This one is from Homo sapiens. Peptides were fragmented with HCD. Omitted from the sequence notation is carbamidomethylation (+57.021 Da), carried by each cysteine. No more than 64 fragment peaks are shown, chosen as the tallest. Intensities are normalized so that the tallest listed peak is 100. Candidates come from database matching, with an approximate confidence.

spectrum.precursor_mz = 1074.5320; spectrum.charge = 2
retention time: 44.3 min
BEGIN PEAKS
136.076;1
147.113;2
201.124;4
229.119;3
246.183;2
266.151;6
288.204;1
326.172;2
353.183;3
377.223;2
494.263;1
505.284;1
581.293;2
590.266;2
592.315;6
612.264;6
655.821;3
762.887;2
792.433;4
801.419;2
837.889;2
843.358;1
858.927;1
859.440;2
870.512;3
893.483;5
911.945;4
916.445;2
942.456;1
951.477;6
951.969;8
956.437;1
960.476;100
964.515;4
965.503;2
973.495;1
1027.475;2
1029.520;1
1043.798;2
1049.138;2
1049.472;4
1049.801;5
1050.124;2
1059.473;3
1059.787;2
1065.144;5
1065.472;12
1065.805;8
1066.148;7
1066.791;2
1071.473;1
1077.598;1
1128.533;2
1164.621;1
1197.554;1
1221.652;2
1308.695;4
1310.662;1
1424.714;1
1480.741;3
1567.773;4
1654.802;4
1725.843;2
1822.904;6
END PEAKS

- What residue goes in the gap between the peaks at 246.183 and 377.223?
  They sit 131.040 apart, and that matches methionine (M) (residue mass 131.040).

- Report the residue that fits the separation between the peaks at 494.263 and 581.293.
  Observed 87.030, residue mass 87.032, matched to serine (S).

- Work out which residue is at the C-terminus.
  The residue is lysine (K).

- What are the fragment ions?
  147.113: y1 +K, 246.183: y2 +V, 377.223: y3 +M, 505.284: y4 +Q, 592.315: y5 +S, 792.433: y7 +SI, 893.483: y8 +T, 964.515: y9 +A, 1077.598: y10 +L, 1164.621: y11 +S, 1221.652: y12 +G, 1308.695: y13 +S, 1480.741: y15 +GD, 1567.773: y16 +S, 1654.802: y17 +S, 1725.843: y18 +A, 1822.904: y19 +P, 911.945: y19++, 960.476: y20++ +P, 229.119: b2 +DL, 326.172: b3 +P, 494.263: b5 +PA, 581.293: b6 +S, 1071.473: b12, 951.477: y20-H2O++, 951.969: y20-NH3++, 201.124: a2, 266.151: PPA internal, 353.183: PPAS internal

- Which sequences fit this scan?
  DLPPASSGDSGSLATSISQMVK (99%)

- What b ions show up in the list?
  b2, b3, b5, b6 and b12.

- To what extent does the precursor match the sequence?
  We calculate m/z 1074.5281, so the error is +3.6 ppm.

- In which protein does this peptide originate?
  Integrin-linked kinase-associated serine/threonine phosphatase 2C (ILKAP, Q9H0C8), residues 50 to 71.

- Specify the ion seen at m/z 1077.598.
  It is y10 at m/z 1077.598: the last 10 residues (LATSISQMVK), charge 1+.